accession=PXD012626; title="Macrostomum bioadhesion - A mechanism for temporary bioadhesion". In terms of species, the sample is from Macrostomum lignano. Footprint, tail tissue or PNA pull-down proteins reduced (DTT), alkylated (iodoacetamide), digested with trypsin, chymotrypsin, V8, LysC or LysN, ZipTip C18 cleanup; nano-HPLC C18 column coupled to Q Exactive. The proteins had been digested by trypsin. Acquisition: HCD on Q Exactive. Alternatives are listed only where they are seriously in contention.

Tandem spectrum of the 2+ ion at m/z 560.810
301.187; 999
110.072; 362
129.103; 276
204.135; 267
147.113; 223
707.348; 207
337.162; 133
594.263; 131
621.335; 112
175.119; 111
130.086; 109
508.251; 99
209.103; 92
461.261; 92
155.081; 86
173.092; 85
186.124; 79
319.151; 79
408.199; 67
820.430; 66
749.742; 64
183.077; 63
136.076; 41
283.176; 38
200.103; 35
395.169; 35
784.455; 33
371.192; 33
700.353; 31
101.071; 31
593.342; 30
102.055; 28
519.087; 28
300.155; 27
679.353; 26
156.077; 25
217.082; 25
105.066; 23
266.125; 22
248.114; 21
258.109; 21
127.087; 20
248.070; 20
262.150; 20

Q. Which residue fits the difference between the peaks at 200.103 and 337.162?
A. The difference is 137.059, which corresponds to histidine (H), residue mass 137.059.

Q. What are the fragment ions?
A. Imm-Q = 101.071, Imm-E = 102.055, Imm-H = 110.072, int. PG-CO = 127.087, y1-H2O = 129.103, y1-NH3 = 130.086, y1 = 147.113, int. PG = 155.081, b2-NH3 = 183.077, y2-H2O = 186.124, b2 = 200.103, y2 = 204.135, int. HA = 209.103, int. AGE = 258.109, int. QH = 266.125, y3-H2O = 283.176, int. GEL = 300.155, y3 = 301.187, b3-H2O = 319.151, b3 = 337.162, int. AGEL = 371.192, int. HAGE = 395.169, b4 = 408.199, y9++ = 461.261, b6 = 594.263, a7 = 679.353, b7 = 707.348, y8 = 784.455, b8 = 820.430

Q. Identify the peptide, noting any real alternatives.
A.
* AQHAGELIPGK (0.99)

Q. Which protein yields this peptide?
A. Uncharacterized protein (BOX15_Mlig007819g1, A0A267G073), residues 57 to 67 (not unique: other genes encoding it, 4).